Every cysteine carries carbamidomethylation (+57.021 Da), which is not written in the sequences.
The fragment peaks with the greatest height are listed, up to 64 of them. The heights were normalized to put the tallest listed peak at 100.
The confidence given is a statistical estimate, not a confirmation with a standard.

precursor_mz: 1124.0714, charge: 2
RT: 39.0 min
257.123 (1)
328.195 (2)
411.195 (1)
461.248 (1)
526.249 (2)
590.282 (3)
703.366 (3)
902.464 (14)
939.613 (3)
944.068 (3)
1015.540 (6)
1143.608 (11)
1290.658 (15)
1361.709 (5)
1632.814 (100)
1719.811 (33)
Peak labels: {"461.248": "y4", "590.282": "y5", "703.366": "y6", "902.464": "y8", "1015.540": "y9", "1143.608": "y10", "1290.658": "y11", "1361.709": "y12", "1632.814": "y15", "257.123": "b4"}
Possible identities:
#1 GAGAVTASPSSAFQLAQLEAQSR - probable, 90%
Modified residues: none
Elemental formula: C95H155N29O34
Precursor error: -0.4 ppm
Share of listed intensity explained: 78%
Bonds covered: 10 of 22
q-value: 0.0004
Order taken from the database: G1-A4, V5-S8, P9-S11, A16-Q17, A20-R23

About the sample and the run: Sample: Polytomella sp. SAG 198.80. Sample details: strain: SAG 198.80; material: cells; medium: HAP medium with acetate (1 gC/L); time: exponential growth phase. Proteins were digested with trypsin. Mass spectrometer: Q Exactive HF.